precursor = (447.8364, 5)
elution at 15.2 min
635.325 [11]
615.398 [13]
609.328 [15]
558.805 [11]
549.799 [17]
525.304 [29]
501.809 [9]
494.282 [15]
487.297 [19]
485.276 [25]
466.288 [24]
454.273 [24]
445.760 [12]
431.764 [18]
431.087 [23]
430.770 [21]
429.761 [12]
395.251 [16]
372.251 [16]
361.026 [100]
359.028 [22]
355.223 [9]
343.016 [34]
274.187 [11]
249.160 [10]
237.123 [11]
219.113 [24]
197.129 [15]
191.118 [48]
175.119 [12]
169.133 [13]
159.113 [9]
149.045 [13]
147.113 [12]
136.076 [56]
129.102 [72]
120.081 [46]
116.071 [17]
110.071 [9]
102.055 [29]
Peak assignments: 129.102 (y1-H2O), 136.076 (immonium Y), 191.118 (a2), 120.081 (immonium F), 102.055 (immonium E), 219.113 (b2), 466.288 (y10++), 430.770 (y9++), 395.251 (y8++), 147.113 (y1), 501.809 (y11++), 110.071 (immonium H)
Suggested sequence: AFLYASHGAADEAAASGKKGGKK [90%]
Modifications: none | Calculated mass: 2234.1444 Da | Precursor error: +0.6 ppm | Backbone bonds with an ion: 6 of 22 | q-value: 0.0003

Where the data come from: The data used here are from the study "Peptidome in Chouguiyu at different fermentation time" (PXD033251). Source organism: Siniperca chuatsi. The sample: material: fermented fish (Chouguiyu); treatment: spontaneous fermentation; time: 8 days fermentation; extract: peptide extract (0.01 M HCl, ethanol deproteinised). Sample preparation did not include digestion with a protease. MS2 spectra: HCD, acquired on Q Exactive HF.